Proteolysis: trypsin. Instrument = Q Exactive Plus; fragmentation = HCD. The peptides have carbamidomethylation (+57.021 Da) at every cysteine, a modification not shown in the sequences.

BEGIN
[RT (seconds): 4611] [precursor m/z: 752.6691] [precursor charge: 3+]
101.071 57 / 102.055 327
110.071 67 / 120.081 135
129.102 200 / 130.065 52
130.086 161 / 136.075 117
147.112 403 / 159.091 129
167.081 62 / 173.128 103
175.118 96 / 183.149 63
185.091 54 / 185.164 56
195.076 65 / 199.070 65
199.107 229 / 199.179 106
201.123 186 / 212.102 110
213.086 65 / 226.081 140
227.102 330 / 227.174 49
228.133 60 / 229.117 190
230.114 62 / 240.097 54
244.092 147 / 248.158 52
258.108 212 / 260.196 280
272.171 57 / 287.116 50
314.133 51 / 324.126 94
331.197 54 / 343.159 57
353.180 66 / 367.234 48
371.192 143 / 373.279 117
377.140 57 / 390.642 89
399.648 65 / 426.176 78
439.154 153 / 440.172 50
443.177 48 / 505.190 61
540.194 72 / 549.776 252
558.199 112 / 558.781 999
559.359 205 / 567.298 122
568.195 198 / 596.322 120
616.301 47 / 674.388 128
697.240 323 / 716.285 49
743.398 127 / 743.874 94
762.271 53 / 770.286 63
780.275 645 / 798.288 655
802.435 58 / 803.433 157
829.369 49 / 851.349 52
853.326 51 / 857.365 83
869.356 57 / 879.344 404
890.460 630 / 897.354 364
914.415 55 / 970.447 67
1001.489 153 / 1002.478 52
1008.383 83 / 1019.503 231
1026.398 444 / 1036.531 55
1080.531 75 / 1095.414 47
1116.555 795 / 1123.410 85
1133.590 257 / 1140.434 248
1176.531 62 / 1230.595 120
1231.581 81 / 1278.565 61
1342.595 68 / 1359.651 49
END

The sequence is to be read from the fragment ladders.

At charge 3+, a precursor m/z of 752.6691 gives a neutral mass of 2254.985 Da.

y series from the C-terminal end, starting value H2O + H+ (19.018):
y1 147.112: +128.094 = K
y2 260.196: +113.084 = L/I
y3 373.279: +113.083 = L/I
y4 559.359: +186.080 = W
y5 674.388: +115.029 = D
y6 803.433: +129.045 = E
y7 890.460: +87.027 = S
y8 1019.503: +129.043 = E
y9 1116.555: +97.052 = P
y10 1230.595: +114.040 = N
y11 1359.651: +129.056 = E
Last y ion to MH+: 896.34 = an unread stretch

The b-ion series, read from the N-terminus, with a start of 1.007 (one proton):
b ion 324.126: +323.119 = a mass that would fit H + W
b ion 439.154: +115.028 = D
b ion 568.195: +129.041 = E
b ion 697.240: +129.045 = E
b ion 798.288: +101.048 = T
b ion 897.354: +99.066 = V
b ion 1026.398: +129.044 = E
b ion 1140.434: +114.036 = N

Sequence with mass gaps: [323.119 Da]DEETVENPESEDWLLK. L = Leu or Ile.

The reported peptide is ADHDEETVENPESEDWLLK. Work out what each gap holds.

ADH weighs 323.123, for the gap of 323.119.
Total: 2254.987 Da calculated, 2254.985 Da from the precursor.

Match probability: 99%
Peaks accounted for: 102.055 -> Imm-E; 110.071 -> Imm-H; 129.102 -> y1-18; 130.086 -> y1-17; 147.112 -> y1; 159.091 -> Imm-W; 173.128 -> int TV-28; 199.107 -> int PE-28; 199.179 -> int LL-28; 201.123 -> int TV; 212.102 -> int NP; 226.081 -> int EN-18; 227.102 -> int PE; 227.174 -> int LL; 229.117 -> int VE; 244.092 -> int EN; 260.196 -> y2; 314.133 -> int PES; 324.126 -> b3; 343.159 -> int VEN; 373.279 -> y3; 390.642 -> b7-18^2+; 399.648 -> b7^2+; 439.154 -> b4; 440.172 -> b8-18^2+; 443.177 -> int PESE; 549.776 -> y9-18^2+; 558.199 -> int PESED; 558.781 -> y9^2+; 559.359 -> y4; 568.195 -> b5; 674.388 -> y5; 697.240 -> b6; 780.275 -> b7-18; 798.288 -> b7; 803.433 -> y6; 869.356 -> a8; 879.344 -> b8-18; 890.460 -> y7; 897.354 -> b8; 1001.489 -> y8-18; 1002.478 -> y8-17; 1008.383 -> b9-18; 1019.503 -> y8; 1026.398 -> b9; 1116.555 -> y9; 1123.410 -> b10-17; 1140.434 -> b10; 1230.595 -> y10; 1359.651 -> y11